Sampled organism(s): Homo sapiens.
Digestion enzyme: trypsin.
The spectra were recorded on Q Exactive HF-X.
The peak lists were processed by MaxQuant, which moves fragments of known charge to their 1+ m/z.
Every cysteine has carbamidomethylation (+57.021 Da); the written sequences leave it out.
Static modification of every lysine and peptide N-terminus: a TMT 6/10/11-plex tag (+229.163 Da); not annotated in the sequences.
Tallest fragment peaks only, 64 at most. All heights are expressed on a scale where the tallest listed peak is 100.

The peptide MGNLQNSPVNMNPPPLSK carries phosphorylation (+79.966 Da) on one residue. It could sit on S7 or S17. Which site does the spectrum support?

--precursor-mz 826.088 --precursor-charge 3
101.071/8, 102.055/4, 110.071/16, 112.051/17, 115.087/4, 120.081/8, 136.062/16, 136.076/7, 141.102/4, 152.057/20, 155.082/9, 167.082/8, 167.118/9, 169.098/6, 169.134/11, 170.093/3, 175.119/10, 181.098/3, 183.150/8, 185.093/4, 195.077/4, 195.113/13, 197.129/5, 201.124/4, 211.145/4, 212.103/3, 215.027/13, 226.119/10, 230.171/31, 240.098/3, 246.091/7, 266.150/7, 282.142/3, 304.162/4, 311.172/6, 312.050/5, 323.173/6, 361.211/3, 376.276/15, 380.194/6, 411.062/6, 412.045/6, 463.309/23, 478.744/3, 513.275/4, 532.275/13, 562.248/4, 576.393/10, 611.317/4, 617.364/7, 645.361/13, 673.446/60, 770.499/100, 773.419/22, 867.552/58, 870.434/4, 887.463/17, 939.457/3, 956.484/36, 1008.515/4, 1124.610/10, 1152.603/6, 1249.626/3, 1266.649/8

Agreement with y4 at 673.446, y5 at 770.499 and y6 at 867.552 is found for S7 but not for S17. Site assignment: S7 (MGNLQNS[+79.9663]PVNMNPPPLSK).

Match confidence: 0.99
Labelled peaks: 101.071 is imm(Q), 167.118 is int(PP-CO), 169.134 is int(PV-CO), 183.150 is int(PL-CO), 195.113 is int(PP), 197.129 is int(PV), 201.124 is int(LS), 211.145 is int(PL), 212.103 is int(NP), 230.171 is tag ion, 246.091 is int(NM), 311.172 is int(PVN), 361.211 is b1, 376.276 is y1, 463.309 is y2, 532.275 is b3, 576.393 is y3, 617.364 is a4, 645.361 is b4, 673.446 is y4, 770.499 is y5, 773.419 is b5, 867.552 is y6, 870.434 is b6-NH3, 887.463 is b6, 956.484 is b7-H3PO4, 1152.603 is b9-H3PO4, 1266.649 is b10-H3PO4